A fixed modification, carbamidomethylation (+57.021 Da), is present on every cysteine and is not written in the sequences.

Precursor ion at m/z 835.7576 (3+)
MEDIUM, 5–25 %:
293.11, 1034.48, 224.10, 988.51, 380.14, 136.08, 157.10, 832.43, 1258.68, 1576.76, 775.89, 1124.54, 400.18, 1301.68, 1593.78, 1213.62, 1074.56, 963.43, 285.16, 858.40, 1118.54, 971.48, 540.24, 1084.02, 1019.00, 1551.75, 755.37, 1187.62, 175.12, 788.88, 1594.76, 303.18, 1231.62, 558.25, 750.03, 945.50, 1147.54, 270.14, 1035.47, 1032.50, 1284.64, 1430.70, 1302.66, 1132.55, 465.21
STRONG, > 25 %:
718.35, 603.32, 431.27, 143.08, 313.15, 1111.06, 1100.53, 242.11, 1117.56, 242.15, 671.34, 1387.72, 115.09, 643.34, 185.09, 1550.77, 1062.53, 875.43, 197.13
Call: AAVPSGASTGIYEALELR(+0.98)DGDKQR (0.99)
Calculated mass: 2504.2507 Da; Error: +0.1 ppm; Matched intensity: 60%; Bonds covered: 13 of 23; Source protein: Gamma-enolase (ENO2, P09104); Position in protein: 33-56
Peaks accounted for:
ion	m/z
a2	115.09
Imm-Y	136.08
b2	143.08
int PS-CO	157.10
y1	175.12
int PS	185.09
int VP	197.13
int PSG-H2O	224.10
int PSG	242.11
b3	242.15
int YE	293.11
y2	303.18
int PSGA	313.15
int PSGAS	400.18
y3	431.27
y5	603.32
y6	718.35
y21+++	755.37
y13-NH3++	788.88
y7-NH3	858.40
y7	875.43
y8-NH3	971.48
y8	988.51
y20++	1084.02
y9-NH3	1100.53
y9	1117.56
y21++	1132.55
y10-NH3	1213.62
y11	1301.68
y13-NH3	1576.76
y13	1593.78

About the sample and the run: Source species: Homo sapiens. The sample: clinical group: histologically normal; time: adult; material: retina; extract: basic reversed-phase peptide fractionation; method: basic reversed-phase fractionation, LTQ Orbitrap Elite; fraction: 08. Digestion protease: trypsin. Dissociation method: HCD.